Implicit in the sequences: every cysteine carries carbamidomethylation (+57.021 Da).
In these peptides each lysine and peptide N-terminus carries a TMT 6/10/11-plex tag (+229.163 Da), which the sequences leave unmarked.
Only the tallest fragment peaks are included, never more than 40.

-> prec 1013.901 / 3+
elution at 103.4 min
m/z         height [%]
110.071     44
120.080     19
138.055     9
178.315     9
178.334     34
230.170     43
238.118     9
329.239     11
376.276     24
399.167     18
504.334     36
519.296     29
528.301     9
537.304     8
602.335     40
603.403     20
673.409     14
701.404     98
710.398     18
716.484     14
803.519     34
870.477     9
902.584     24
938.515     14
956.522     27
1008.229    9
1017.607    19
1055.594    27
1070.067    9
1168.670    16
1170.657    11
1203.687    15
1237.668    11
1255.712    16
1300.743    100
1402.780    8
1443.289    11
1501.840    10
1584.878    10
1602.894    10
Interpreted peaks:
  376.28 y1
  504.33 y2
  603.40 y3
  716.48 y4
  803.52 y5
  902.58 y6
  1017.61 y7
  1203.69 y8
  1300.74 y9
  329.24 b1
  602.34 b4
  701.40 b5
  956.52 b8
  1055.59 b9
  1168.67 b10
  1255.71 b11
  1402.78 b12
  1501.84 b13
  1602.89 b14
  870.48 b15^2+
  710.40 y10-18^2+
  938.52 b8-18
  1584.88 b14-18
  673.41 a5
  1008.23 precursor-17^3+
  399.17 int PWD
  110.07 immonium H
  120.08 immonium F
  230.17 cleaved tag
Rank 1: VGSEVPGTVISFVTHPWDVSLVQK (0.99)
Mods: only the fixed ones
Calculated monoisotopic mass: 3038.6847 Da
Protein: Probable ATP-dependent RNA helicase DDX28 (DDX28, Q9NUL7)
Taxon: Homo sapiens

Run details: The sample was prepared from Homo sapiens. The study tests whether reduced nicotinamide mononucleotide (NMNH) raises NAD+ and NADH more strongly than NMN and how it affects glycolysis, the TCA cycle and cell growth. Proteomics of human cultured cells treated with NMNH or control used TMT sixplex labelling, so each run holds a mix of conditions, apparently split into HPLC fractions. The sample: material: cultured cells. Cleavage enzyme: trypsin. Instrument = Orbitrap Fusion Lumos; fragmentation = HCD.